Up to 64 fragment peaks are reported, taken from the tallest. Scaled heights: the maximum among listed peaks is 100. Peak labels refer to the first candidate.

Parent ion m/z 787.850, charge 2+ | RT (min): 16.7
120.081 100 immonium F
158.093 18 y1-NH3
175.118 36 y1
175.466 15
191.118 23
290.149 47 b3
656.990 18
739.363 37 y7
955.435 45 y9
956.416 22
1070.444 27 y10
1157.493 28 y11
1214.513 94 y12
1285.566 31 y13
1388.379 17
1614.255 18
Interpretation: AAFAGSDSETTSSTSR, 90%
Modified residues: none
Elemental formula: C62H99N19O29
Calculated mass: 1573.6856 Da
Matched intensity: 80%
Backbone bonds with an ion: 7 of 15
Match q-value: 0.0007
Precursor neutral mass: 1573.685 Da

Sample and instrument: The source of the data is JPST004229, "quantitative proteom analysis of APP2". Source organism: Arabidopsis thaliana. Proteolysis was carried out with trypsin. Instrument: Orbitrap Exploris 480; fragmentation: HCD.